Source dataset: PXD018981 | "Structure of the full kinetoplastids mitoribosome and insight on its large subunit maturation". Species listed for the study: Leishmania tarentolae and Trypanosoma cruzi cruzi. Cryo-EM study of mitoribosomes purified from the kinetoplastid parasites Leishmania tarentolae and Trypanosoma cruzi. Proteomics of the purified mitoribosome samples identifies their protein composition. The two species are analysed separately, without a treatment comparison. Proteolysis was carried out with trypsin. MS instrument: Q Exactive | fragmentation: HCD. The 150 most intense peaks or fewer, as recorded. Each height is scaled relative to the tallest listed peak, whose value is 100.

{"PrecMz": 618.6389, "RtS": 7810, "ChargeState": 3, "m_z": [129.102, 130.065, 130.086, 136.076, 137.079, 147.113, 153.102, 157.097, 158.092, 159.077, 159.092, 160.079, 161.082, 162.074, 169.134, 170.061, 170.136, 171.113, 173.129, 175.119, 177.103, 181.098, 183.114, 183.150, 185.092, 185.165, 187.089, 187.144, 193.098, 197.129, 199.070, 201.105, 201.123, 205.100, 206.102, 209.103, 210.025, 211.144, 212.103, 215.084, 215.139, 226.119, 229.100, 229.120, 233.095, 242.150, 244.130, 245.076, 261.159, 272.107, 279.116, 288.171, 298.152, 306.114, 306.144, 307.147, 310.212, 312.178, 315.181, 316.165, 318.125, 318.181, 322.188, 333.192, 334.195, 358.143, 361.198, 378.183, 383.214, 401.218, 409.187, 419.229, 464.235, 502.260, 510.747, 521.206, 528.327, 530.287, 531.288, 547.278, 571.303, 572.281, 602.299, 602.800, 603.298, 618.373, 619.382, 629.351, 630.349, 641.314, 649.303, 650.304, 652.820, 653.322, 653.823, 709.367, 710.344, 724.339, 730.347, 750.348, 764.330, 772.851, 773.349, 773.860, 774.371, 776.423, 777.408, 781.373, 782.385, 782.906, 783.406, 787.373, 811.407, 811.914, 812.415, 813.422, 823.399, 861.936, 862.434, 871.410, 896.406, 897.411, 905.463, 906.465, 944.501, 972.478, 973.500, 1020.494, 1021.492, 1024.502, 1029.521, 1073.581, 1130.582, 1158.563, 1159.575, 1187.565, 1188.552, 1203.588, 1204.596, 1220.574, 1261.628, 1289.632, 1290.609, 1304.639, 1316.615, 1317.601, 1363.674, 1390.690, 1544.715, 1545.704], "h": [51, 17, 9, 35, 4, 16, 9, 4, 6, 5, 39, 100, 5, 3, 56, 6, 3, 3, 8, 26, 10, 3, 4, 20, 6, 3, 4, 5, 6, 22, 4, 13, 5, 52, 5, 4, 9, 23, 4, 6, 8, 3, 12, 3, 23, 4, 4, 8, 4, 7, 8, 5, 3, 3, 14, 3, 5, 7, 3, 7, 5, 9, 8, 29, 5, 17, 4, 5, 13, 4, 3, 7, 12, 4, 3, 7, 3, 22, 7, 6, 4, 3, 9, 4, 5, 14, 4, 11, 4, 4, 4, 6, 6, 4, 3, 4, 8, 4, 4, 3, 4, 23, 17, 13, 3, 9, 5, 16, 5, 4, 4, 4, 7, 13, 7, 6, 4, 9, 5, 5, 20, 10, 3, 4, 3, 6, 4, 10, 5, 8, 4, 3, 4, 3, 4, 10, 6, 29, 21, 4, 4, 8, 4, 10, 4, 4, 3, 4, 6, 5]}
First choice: MTGFLTPYRHWMWK [high, 99%]
Molecular formula: C89H124N22O18S2
Calculated monoisotopic mass: 1852.8905 Da
Precursor error: +2.3 ppm
Matched intensity: 37%
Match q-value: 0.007
Observed mass: 1852.895 Da
Assigned peaks: y1-H2O+ = 129.102, y1-NH3+ = 130.086, Imm-Y = 136.076, Imm-Y M+1 = 137.079, y1+ = 147.113, Imm-W = 159.092, a2+ = 205.100, a2+ M+1 = 206.102, b2-H2O+ = 215.084, b2+ = 233.095, b3-H2O+ = 272.107, TGF internal = 306.144, TGF internal M+1 = 307.147, y2-H2O+ = 315.181, y2-NH3+ = 316.165, GFL internal = 318.181, y2+ = 333.192, y2+ M+1 = 334.195, TGFL internal = 419.229, y3+ = 464.235, y8++ = 602.299, y8++ M+1 = 602.800, y8++ M+2 = 603.298, y4+ = 650.304, y9++ = 652.820, y9++ M+1 = 653.322, y9++ M+2 = 653.823, y10++ = 709.367, b7-H2O+ = 730.347, y11-NH3++ = 774.371, y11++ = 782.906, y11++ M+1 = 783.406, y5+ = 787.373, y12++ = 811.407, y12++ M+1 = 811.914, y12++ M+2 = 812.415, y13++ = 861.936, y13++ M+1 = 862.434, PYRHWM internal = 871.410, b10-NH3+ = 1187.565, y8+ = 1203.588, y8+ M+1 = 1204.596, y9+ = 1304.639, b11+ = 1390.690